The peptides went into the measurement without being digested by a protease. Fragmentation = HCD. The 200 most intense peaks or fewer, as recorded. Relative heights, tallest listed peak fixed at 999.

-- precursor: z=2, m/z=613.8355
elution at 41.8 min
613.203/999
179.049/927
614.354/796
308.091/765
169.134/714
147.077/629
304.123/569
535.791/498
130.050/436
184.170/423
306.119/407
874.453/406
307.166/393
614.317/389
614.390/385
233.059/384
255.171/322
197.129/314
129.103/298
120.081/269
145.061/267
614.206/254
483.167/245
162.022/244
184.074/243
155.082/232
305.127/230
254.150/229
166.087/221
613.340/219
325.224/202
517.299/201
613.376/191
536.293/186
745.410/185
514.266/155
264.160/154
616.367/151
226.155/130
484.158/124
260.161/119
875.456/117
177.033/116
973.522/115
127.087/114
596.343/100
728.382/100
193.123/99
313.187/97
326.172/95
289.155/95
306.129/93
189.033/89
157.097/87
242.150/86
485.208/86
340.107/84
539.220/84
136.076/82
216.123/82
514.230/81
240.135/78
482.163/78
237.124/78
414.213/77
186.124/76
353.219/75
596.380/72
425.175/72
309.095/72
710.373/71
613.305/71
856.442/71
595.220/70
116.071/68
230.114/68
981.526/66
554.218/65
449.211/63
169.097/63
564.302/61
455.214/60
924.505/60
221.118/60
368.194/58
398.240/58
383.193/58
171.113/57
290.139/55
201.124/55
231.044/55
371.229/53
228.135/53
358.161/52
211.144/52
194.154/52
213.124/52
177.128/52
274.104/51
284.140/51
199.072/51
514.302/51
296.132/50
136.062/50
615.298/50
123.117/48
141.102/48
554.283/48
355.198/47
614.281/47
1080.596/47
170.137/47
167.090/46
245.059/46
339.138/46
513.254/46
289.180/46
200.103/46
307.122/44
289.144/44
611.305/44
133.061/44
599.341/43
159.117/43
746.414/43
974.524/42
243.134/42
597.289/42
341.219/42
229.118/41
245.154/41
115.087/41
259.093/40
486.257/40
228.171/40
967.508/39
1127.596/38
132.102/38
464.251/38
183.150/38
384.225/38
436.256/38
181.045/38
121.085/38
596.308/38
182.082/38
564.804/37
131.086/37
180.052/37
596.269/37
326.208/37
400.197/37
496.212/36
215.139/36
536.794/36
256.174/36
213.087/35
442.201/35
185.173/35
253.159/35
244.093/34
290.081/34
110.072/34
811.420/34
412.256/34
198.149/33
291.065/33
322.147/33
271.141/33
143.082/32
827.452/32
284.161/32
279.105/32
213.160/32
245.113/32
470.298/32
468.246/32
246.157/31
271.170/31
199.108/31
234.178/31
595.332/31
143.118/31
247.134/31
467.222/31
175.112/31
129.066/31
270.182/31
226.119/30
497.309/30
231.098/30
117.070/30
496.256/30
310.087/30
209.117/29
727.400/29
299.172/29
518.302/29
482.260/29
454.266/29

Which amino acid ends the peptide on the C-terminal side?
Glutamine, i.e. Q.

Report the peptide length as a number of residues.
A total of 11 residues.

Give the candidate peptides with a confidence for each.
VGPVEEVKELQ
Probability correct: 0.99

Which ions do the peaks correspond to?
129.066 is y1-H2O; 129.103 is a2; 130.050 is y1-NH3; 147.077 is y1; 157.097 is b2; 226.155 is a3; 242.150 is y2-H2O; 243.134 is y2-NH3; 254.150 is b3; 260.161 is y2; 325.224 is a4; 326.172 is internal PVE; 353.219 is b4; 358.161 is internal VEE; 371.229 is internal KEL; 383.193 is internal GPVE; 454.266 is a5; 455.214 is internal PVEE; 464.251 is b5-H2O; 470.298 is internal VKEL; 482.260 is b5; 486.257 is internal EEVK; 517.299 is y4; 518.302 is y4 M+1; 535.791 is y9^2; 536.293 is y9^2 M+1; 536.794 is y9^2 M+2; 554.283 is internal PVEEV; 564.302 is y10^2; 564.804 is y10^2 M+1; 599.341 is y5-NH3; 611.305 is b6; 616.367 is y5; 710.373 is b7; 727.400 is y6-H2O; 728.382 is y6-NH3; 745.410 is y6; 746.414 is y6 M+1; 856.442 is y7-H2O; 874.453 is y7; 875.456 is y7 M+1; 967.508 is b9; 973.522 is y8; 974.524 is y8 M+1; 1080.596 is b10; 1127.596 is y10

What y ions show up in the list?
y1, y2, y4, y5, y6, y7, y8, y9 and y10.

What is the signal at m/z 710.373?
Identity of m/z 710.373: b7 - the first 7 residues (VGPVEEV), charge 1+.

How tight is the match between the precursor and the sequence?
A theoretical m/z of 613.8350 puts the error at +0.8 ppm.